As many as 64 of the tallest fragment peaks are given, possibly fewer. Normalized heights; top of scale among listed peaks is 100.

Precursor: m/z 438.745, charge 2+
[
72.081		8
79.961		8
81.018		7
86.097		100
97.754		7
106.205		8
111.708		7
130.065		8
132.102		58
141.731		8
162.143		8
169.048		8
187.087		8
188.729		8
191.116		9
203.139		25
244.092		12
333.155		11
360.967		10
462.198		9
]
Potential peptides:
1. AFNEVIAL, probability 98%
PTMs: none | Molecular formula: C41H65N9O12 | Bonds covered: 4 of 7 | Organism: Flavobacterium johnsoniae | Order not shown by the fragments: A1-N3, V5-I6
Labelled peaks: 72.081 -> immonium V; 86.097 -> immonium L/I; 132.102 -> y1; 191.116 -> a2; 203.139 -> y2; 244.092 -> NE internal; 333.155 -> b3; 462.198 -> b4

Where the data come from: Source species: Flavobacterium johnsoniae. The sample: strain: CJ1827 (streptomycin-resistant derivative of ATCC 17061); material: cell lysate; medium: Casitone Yeast Extract (CYE); extract: anti-GFP co-immunoprecipitation after DSSO cross-linking. The peptides result from digestion with trypsin. Spectra were acquired on Q Exactive Plus. Fragment peaks have been charge-reduced to 1+ wherever their charge could be determined.